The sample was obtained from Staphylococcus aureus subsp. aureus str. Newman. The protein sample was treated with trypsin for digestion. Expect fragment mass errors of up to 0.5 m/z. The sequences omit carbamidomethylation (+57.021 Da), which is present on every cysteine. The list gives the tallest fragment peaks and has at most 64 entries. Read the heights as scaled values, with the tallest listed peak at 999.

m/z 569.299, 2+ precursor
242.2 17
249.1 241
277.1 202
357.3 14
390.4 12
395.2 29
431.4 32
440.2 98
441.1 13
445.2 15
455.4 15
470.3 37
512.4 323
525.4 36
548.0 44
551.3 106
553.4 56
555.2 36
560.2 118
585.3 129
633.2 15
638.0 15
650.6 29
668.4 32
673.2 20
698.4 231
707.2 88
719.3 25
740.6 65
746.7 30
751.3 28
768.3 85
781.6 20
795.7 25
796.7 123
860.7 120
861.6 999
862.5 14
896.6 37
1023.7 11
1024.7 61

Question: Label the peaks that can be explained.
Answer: 242.2 = y2 +SK[Label:13C(6)15N(2)], 357.3 = y3 +D, 470.3 = y4 +L, 585.3 = y5 +D, 698.4 = y6 +L, 861.6 = y7 +Y, 431.4 = y7^2+, 1024.7 = y8 +Y, 512.4 = y8^2+, 277.1 = b2 +LY, 440.2 = b3 +Y, 553.4 = b4 +L, 668.4 = b5 +D, 781.6 = b6 +L, 896.6 = b7 +D, 650.6 = b5-H2O, 249.1 = a2, 525.4 = a4, 560.2 = precursor-H2O^2+, 441.1 = b3 iso1, 862.5 = y7 iso1

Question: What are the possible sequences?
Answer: LYYLDLDSK[Label:13C(6)15N(2)]
Confidence in the match: secure

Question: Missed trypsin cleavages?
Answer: None present.